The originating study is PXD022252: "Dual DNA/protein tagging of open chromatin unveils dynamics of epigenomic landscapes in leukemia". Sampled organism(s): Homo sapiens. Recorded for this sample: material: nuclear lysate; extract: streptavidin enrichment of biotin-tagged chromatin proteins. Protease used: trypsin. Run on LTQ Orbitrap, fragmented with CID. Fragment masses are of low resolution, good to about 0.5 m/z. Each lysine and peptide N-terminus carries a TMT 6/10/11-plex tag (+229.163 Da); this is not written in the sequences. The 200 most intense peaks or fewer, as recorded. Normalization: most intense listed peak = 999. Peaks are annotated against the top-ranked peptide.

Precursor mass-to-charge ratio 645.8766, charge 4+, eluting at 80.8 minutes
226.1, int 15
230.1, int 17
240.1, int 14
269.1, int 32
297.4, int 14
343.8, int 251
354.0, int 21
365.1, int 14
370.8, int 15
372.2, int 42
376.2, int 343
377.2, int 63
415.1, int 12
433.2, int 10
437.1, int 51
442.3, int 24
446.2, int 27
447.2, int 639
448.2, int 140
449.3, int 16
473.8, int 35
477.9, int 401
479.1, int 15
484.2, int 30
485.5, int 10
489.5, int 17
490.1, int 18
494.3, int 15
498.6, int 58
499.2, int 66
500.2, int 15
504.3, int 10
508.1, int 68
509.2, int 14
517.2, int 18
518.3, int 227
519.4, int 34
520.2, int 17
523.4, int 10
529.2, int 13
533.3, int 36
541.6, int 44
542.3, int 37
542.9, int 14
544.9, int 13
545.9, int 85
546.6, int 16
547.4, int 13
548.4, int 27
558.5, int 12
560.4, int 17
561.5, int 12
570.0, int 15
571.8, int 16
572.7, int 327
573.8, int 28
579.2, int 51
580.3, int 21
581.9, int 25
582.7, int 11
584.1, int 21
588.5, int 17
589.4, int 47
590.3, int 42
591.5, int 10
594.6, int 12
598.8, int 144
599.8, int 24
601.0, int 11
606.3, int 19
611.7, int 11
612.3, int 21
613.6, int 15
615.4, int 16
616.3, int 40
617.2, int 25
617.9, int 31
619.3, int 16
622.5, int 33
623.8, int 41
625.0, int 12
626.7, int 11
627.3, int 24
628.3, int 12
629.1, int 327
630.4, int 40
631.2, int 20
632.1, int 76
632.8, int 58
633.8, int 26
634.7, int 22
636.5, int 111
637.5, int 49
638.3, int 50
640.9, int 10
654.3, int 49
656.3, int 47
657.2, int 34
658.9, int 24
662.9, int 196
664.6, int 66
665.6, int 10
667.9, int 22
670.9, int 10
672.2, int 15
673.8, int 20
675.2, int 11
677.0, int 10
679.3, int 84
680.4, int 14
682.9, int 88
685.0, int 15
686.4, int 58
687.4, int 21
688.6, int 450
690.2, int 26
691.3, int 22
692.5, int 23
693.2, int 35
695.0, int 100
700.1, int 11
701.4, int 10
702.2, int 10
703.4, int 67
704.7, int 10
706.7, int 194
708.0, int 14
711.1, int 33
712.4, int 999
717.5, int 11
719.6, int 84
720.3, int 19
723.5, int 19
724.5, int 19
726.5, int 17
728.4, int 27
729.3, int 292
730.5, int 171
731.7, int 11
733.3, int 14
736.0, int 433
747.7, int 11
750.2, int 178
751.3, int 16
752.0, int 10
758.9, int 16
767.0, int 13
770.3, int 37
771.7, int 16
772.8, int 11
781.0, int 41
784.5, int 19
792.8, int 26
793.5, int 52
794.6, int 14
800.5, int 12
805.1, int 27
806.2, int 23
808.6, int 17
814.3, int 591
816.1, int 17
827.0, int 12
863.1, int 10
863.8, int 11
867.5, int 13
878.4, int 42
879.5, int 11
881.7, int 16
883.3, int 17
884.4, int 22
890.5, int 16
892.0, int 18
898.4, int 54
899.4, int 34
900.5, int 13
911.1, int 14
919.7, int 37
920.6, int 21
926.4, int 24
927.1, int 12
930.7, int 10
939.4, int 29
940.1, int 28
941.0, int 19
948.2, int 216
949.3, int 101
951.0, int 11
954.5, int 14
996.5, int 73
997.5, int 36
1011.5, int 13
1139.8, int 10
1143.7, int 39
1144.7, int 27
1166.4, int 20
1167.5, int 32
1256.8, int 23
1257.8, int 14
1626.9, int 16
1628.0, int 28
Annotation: y1+ (376.2) | y2+ (447.2) | y3+ (518.3) | y4+ (589.4) | y5+ (686.4) | y5++ (343.8) | y9++ (477.9) | y11++ (598.8) | y12++ (662.9) | y13++ (719.6) | b4+ (616.3) | b5+ (729.3) | b9+ (1143.7) | b10+ (1256.8) | b10++ (629.1) | b12++ (750.2) | b13++ (814.3) | b17++ (948.2) | y1+ iso1 (377.2) | y2+ iso1 (448.2) | y3+ iso1 (519.4) | y5+ iso1 (687.4) | b5+ iso1 (730.5) | b9+ iso1 (1144.7) | b10+ iso1 (1257.8)
Top candidate: TLTALPGLFLQNQPGGGPAAAK
Posterior probability: 99%
Runners-up: none close
Mods: only the fixed ones
Elemental formula: C112[13C]8H196N28[15N]2O32
Calculated monoisotopic mass: 2579.4841 Da
Matched intensity: 40%
Species: Homo sapiens
Neutral mass: 2579.477 Da
Order taken from the database: T1-A4, P6-F9, P14-G17